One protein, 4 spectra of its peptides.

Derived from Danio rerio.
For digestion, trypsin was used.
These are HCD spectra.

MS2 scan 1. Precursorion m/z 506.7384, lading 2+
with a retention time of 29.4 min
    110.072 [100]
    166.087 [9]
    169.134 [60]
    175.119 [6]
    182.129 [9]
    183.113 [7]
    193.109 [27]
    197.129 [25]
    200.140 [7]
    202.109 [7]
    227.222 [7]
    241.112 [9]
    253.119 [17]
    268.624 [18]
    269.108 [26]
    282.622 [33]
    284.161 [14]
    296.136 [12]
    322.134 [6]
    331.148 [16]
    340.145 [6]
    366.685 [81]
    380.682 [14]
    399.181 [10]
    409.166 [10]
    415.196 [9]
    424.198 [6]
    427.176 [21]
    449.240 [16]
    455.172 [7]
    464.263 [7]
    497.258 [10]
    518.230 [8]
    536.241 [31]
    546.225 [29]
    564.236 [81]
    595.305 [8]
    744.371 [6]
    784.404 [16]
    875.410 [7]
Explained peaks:
110.072: Imm-H
166.087: y1
169.134: int PV-CO
197.129: int PV
241.112: a2
253.119: y2
269.108: b2
282.622: b5 2+
284.161: int PVS
296.136: int ASH
322.134: b3-H2O
331.148: b6 2+
340.145: b3
380.682: b7 2+
399.181: a4
409.166: b4-H2O
415.196: b8-H2O 2+
424.198: b8 2+
427.176: b4
449.240: y4
536.241: a5
546.225: b5-H2O
564.236: b5
744.371: y7
875.410: y8
Proposed peptide: HMASHPVSF
Match confidence: 99%

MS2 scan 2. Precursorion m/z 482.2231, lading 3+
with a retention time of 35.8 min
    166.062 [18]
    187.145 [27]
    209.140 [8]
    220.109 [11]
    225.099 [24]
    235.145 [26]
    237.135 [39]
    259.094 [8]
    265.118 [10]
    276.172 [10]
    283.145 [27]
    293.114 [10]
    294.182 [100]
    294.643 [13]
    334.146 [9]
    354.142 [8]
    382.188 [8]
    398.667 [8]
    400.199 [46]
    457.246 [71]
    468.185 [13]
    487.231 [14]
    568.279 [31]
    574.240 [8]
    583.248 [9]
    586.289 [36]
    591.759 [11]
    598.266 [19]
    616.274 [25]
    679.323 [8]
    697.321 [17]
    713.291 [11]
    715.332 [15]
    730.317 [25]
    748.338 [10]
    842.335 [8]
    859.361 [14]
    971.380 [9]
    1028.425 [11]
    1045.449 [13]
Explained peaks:
209.140: int VH-CO
225.099: int HS
235.145: a2
237.135: int VH
259.094: int EE
265.118: int EY-CO
276.172: y2-H2O
293.114: int EY
294.182: y2
354.142: int HSE
382.188: b3-H2O
400.199: b3
457.246: y3
468.185: int HSEN
487.231: b4
568.279: y4-H2O
583.248: y9-NH3 2+
586.289: y4
591.759: y9 2+
598.266: b5-H2O
616.274: b5
697.321: y5-H2O
713.291: b6-NH3
715.332: y5
730.317: b6
842.335: b7-NH3
859.361: b7
971.380: b8-NH3
1028.425: y8-NH3
1045.449: y8
Proposed peptide: YVHSENEEYFK
Match confidence: 90%

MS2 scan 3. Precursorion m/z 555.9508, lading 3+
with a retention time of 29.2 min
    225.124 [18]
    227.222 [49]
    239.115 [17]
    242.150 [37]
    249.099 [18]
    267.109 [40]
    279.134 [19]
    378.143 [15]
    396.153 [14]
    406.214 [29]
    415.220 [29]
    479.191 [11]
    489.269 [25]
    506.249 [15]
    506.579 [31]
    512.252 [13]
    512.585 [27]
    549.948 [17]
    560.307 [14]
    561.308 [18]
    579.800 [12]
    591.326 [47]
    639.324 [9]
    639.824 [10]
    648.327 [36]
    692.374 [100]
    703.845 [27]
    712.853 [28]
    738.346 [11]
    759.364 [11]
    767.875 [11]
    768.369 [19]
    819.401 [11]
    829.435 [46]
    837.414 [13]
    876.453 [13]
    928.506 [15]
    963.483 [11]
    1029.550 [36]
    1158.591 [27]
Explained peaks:
225.124: b2-NH3
239.115: int HT
242.150: b2
249.099: int EH-H2O
267.109: int EH
279.134: y2
378.143: int EHE-H2O
396.153: int EHE
406.214: y7-H2O 2+
415.220: y7 2+
549.948: parent-H2O 3+
579.800: y10 2+
591.326: y5
639.324: y11-H2O 2+
639.824: y11-NH3 2+
648.327: y11 2+
692.374: y6
703.845: y12-H2O 2+
712.853: y12 2+
738.346: b6
767.875: y13-H2O 2+
768.369: y13-NH3 2+
819.401: b7-H2O
829.435: y7
837.414: b7
928.506: y8
1029.550: y9
1158.591: y10
Proposed peptide: LQEHETVHTGVRPY
Match confidence: 99%

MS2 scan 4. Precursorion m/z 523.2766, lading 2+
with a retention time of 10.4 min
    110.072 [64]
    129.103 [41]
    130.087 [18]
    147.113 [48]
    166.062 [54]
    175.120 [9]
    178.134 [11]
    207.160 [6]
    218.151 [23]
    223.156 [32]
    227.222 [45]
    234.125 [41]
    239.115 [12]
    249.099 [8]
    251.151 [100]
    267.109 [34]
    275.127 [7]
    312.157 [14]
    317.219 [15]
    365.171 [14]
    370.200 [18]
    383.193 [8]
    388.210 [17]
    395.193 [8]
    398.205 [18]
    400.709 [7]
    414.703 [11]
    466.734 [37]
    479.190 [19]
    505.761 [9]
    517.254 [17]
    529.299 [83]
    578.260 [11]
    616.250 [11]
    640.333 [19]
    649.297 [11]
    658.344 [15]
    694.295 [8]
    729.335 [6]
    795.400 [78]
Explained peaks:
110.072: Imm-H
129.103: y1-H2O
130.087: y1-NH3
147.113: y1
218.151: y2
223.156: a2
239.115: int HE-CO
249.099: int HE-H2O
251.151: b2
267.109: int HE
275.127: int HH
312.157: int PDV
317.219: y3
365.171: b6 2+
370.200: b3-H2O
383.193: int PDVA
388.210: b3
398.205: y7 2+
414.703: b7 2+
466.734: y8 2+
479.190: int HEPD
517.254: b4
529.299: y5
640.333: y6-H2O
658.344: y6
729.335: b6
795.400: y7
Proposed peptide: LHHEPDVAK
Match confidence: 99%

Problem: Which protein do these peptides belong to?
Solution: Wilms tumor protein homolog (42sp43, A0A8M1NDU3).

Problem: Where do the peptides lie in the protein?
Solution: LQEHETVHTGVRPY (35-48), YVHSENEEYFK (101-111), HMASHPVSF (186-194), LHHEPDVAK (276-284).

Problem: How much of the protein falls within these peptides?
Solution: Of the 366 residues in the protein, the peptides cover 43, or 12%.